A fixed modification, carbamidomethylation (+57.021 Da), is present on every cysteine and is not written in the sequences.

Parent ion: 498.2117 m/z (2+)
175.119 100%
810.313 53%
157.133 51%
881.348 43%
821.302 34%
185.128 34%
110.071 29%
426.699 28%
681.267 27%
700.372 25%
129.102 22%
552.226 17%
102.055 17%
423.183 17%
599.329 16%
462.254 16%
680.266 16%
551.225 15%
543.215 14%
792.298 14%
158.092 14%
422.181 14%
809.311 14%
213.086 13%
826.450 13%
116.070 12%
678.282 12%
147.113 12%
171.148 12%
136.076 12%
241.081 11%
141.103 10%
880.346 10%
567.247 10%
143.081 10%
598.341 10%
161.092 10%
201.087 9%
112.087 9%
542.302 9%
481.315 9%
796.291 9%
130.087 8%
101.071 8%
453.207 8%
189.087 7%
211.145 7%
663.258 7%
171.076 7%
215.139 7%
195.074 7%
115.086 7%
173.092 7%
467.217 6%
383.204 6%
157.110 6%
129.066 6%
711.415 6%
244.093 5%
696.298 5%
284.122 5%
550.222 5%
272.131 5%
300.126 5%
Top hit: (+27.99)-DRENYDR
Match confidence: 0.75
Alternative assignments: other, 0.25
Ions assigned: 175.119 y_1; 453.207 y_3; 567.247 y_4; 696.298 y_5; 426.699 y_6²⁺; 300.126 b_2; 543.215 b_4; 821.302 b_6; 157.110 y_1-H2O; 158.092 y_1-NH3; 550.222 y_4-NH3; 678.282 y_5-H2O; 272.131 a_2; 102.055 imm(E); 112.087 imm(R-NH3); 136.076 imm(Y)

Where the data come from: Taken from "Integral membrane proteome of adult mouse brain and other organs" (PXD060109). The sample material stems from Mus musculus. Digestion was done with trypsin.